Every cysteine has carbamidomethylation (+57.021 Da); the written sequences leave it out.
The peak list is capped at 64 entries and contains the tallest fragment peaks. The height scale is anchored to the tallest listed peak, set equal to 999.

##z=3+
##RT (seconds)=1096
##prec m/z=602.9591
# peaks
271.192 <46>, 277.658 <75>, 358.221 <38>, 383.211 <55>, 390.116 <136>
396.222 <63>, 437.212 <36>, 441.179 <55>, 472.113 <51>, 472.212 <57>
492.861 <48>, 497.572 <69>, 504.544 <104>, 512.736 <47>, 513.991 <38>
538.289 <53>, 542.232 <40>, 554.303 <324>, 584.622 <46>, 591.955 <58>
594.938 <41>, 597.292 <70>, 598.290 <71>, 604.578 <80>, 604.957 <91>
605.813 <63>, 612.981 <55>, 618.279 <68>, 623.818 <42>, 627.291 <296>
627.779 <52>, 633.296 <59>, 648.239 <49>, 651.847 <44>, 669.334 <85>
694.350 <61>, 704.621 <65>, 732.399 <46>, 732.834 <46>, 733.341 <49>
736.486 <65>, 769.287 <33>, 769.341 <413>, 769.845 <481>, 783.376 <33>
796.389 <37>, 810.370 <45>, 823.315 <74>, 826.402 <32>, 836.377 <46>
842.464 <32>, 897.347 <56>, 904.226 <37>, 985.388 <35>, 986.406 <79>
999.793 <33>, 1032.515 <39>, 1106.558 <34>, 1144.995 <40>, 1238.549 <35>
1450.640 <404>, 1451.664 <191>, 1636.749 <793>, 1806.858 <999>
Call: GLVSGEHIACNDPNPAR
ID confidence: 0.99
Modifications: only the fixed ones
Formula: C74H119N25O26S
Error: +4.2 ppm
Matched intensity: 63%
Bond coverage: 8 of 16
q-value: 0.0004
Source protein: Pyrroline-5-carboxylate reductase (CHLRE_03g154550v5, A8J7M2)
Species: Chlamydomonas reinhardtii
Measured neutral mass: 1805.855 Da
Peaks accounted for: 277.658 is y5++; 396.222 is b5-H2O+; 437.212 is int(GEHI); 472.212 is y8++; 554.303 is y5+; 597.292 is prec-NH3+++; 618.279 is b12-H2O++; 627.291 is b12++; 669.334 is y6+; 732.834 is b14++; 733.341 is b14++ 13C; 769.341 is y14++; 769.845 is y14++ 13C; 783.376 is y7+; 810.370 is y15-NH3++; 1450.640 is y13+; 1636.749 is y15+; 1806.858 is prec+

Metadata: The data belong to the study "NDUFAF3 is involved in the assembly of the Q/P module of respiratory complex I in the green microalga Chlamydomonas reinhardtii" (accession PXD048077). Derived from Chlamydomonas reinhardtii. Conditions of this sample: material: purified mitochondria; extract: immunoprecipitation eluate. The protease used was trypsin. MS instrument: Q Exactive.